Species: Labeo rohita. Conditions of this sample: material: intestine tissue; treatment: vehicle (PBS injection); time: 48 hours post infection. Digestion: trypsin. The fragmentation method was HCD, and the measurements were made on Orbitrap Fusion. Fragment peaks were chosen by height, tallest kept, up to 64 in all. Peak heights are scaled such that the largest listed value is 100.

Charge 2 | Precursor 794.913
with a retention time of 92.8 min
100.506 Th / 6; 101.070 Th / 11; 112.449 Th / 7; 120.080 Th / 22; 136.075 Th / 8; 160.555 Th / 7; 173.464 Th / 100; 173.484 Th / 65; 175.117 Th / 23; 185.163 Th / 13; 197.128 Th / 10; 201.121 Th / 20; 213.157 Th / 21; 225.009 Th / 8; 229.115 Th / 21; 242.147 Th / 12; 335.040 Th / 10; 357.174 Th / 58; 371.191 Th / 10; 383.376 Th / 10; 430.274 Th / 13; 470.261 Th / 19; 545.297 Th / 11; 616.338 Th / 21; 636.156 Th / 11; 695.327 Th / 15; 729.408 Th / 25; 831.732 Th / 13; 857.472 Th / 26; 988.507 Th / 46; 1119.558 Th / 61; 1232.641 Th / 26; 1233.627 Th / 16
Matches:
1) VEQLMMQLADLAAR, 0.99
Modifications: none
Formula: C67H117N19O21S2
Fragment assignments: 175.117: y1+ | 430.274: y4+ | 545.297: y5+ | 616.338: y6+ | 729.408: y7+ | 857.472: y8+ | 988.507: y9+ | 1119.558: y10+ | 1232.641: y11+ | 229.115: b2+ | 357.174: b3+ | 470.261: b4+ | 201.121: a2+ | 242.147: internal QL | 371.191: internal EQL | 101.070: immonium Q